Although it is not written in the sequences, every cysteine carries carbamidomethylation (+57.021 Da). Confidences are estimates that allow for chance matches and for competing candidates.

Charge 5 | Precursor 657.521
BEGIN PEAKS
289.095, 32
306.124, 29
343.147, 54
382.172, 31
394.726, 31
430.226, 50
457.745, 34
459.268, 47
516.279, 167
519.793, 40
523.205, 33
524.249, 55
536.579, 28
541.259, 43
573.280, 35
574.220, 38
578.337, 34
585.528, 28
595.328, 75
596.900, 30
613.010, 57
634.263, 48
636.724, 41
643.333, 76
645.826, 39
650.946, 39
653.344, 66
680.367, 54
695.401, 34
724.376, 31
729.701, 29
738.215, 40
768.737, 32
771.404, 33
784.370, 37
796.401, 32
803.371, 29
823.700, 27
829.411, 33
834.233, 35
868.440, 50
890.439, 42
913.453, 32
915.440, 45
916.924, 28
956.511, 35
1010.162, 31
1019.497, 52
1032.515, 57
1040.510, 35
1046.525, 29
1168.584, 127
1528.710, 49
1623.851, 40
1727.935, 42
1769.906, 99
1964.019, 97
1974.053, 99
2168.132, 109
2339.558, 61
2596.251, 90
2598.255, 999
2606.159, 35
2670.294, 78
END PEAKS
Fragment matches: 459.268 (y4), 516.279 (y5 +G), 653.344 (y6 +H), 724.376 (y7 +A), 1168.584 (y11), 2168.132 (y20), 2598.255 (y24), 890.439 (y25(3+) +A), 289.095 (b3 +AGC)
Possible identities:
- AGCQVVAPSDMMDGRVEAIKEALMAHGLGNR 90%
Calculated mass: 3282.5730 Da; Bonds covered: 9 of 30; Protein's organism: Homo sapiens; Observed mass: 3282.569 Da; Order not fixed by the main ion series: A1-C3, Q4-V6, P8-M11, M12-K20, E21-M24, L28-R31

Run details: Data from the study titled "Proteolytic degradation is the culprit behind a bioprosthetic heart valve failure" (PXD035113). The sample derives from Homo sapiens. The protein sample was treated with trypsin for digestion. Instrument for these spectra: maXis.